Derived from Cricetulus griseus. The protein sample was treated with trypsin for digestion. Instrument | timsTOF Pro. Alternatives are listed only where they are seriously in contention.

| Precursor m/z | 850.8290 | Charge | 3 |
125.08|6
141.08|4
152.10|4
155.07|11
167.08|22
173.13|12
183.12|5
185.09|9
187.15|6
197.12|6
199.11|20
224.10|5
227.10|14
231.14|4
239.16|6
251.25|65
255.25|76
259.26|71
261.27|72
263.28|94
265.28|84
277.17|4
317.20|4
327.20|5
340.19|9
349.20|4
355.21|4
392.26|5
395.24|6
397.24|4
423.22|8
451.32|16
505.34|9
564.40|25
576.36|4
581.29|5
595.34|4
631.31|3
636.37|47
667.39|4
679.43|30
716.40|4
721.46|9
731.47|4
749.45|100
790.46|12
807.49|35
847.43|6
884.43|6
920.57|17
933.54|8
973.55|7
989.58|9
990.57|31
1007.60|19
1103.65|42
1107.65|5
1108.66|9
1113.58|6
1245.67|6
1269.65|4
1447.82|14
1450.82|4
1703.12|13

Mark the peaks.
749.45 b4+ | 636.37 b3+ | 1103.65 b8+ | 807.49 y4+ | 990.57 b7+ | 679.43 y3+ | 564.40 y2+ | 1007.60 y6+ | 920.57 y5+ | 451.32 y1+ | 1447.82 y10+ | 790.46 y4-NH3+ | 1108.66 y7+ | 721.46 a4+ | 505.34 b2+ | 340.19 internal LPE | 933.54 b6+ | 395.24 y4-H2O++ | 581.29 internal PSGLPE

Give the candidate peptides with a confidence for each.
[+304.2071]-SLMIPSGLPELTSIQDLK[+304.2071], probability 99%

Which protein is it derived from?
Phosphatidylinositol 4-phosphate 3-kinase C2 domain-containing subunit alpha (Pik3c2a, A0A8C2LR00), residues 1335 to 1352 (not unique: other genes encoding it, 2).

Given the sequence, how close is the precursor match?
Expected m/z 850.8285; deviation +0.6 ppm.